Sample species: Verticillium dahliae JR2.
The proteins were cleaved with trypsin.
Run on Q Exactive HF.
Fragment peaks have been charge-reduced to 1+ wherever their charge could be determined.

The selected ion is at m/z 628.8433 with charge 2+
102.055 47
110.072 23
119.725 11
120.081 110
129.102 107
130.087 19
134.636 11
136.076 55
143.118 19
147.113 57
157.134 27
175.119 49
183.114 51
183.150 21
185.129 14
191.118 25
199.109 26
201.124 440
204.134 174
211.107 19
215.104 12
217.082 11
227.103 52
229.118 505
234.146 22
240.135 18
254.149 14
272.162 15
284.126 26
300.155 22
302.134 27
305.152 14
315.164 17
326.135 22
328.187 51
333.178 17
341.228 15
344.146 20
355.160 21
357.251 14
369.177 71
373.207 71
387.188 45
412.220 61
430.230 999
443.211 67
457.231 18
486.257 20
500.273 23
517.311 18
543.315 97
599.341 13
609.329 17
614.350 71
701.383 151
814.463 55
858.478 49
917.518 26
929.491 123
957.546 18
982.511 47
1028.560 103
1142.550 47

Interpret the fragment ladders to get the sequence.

Converting the precursor at m/z 628.8433 (2+) to neutral mass gives 1255.672 Da.

y series read C-terminus first; origin at water plus a proton (19.018):
y1 147.113: +128.095 = K
y2 204.134: +57.021 = G
y3 333.178: +129.044 = E
y4 430.230: +97.052 = P
y5 543.315: +113.085 = L/I
y6 614.350: +71.035 = A
y7 701.383: +87.033 = S
y8 814.463: +113.080 = L/I
y9 929.491: +115.028 = D
y10 1028.560: +99.069 = V
Last y -> MH+ (whole peptide): 228.12 = a gap that fits D + L/I, or E + V (order open)

b series (read from the N-terminus; start 1.007, a proton):
b2 229.118: +228.111 = a gap that fits D + L/I, or E + V, or M + P (order open)
b3 328.187: +99.069 = V
b4 443.211: +115.024 = D

So far the sequence reads [228.111]VDLSALPEGK, with masses in place of the unread parts. L is written for L/I.

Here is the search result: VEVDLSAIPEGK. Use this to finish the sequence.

The gap of 228.111 is VE, calculated 228.111.
The whole peptide comes to 1255.666 Da, against 1255.672 measured.

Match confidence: confident
Fragment annotation:
  102.055 Imm-E
  129.102 y1-H2O
  130.087 y1-NH3
  147.113 y1
  157.134 internal AI-CO
  185.129 internal AI
  199.109 internal PE-CO
  201.124 a2
  204.134 y2
  211.107 b2-H2O
  215.104 internal VD
  227.103 internal PE
  229.118 b2
  254.149 internal LSA-H2O
  272.162 internal LSA
  284.126 internal PEG
  315.164 y3-H2O
  326.135 internal EVD-H2O
  328.187 b3
  333.178 y3
  344.146 internal EVD
  387.188 internal DLSA
  412.220 y4-H2O
  430.230 y4
  443.211 b4
  457.231 internal EVDL
  543.315 y5
  614.350 y6
  701.383 y7
  814.463 y8
  929.491 y9
  1028.560 y10